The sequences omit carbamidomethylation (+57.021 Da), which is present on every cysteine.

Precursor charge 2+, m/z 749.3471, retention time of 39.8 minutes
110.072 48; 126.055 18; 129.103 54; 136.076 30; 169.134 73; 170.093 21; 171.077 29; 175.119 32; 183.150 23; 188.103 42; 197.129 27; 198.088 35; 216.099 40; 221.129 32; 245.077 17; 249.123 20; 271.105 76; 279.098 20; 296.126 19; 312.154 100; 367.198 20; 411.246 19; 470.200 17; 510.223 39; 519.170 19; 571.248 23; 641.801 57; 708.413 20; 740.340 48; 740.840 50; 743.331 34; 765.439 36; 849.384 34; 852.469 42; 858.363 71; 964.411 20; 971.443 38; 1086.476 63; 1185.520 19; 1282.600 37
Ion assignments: 110.072 is immonium H, 169.134 is PV-CO internal, 188.103 is a2, 197.129 is PV internal, 198.088 is b2-H2O, 216.099 is b2, 271.105 is y2, 296.126 is b3-NH3, 312.154 is PVD internal, 470.200 is y4, 510.223 is b5-NH3, 571.248 is y5, 641.801 is y12 2+, 740.340 is p-H2O 2+, 740.840 is p-NH3 2+, 743.331 is y7, 858.363 is y8, 971.443 is y9, 1086.476 is y10, 1282.600 is y12
Likeliest peptide: QSPVDIDTATAQHD
Chance of being right: 0.99
Modifications: none
Calculated monoisotopic mass: 1496.6743 Da
Mass error: +3.6 ppm
Cleavages seen: 8 of 13
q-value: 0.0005
Residues whose order the peaks leave open: Q1-S2, P3-V4, T8-A9, A11-Q12, H13-D14

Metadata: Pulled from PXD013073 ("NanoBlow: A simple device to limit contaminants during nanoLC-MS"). organism=Mus musculus. Experimental condition: material: brain tryptic digest; dose: 100 ng peptide injected. enzyme=trypsin. Which instrument and fragmentation? Q Exactive and HCD.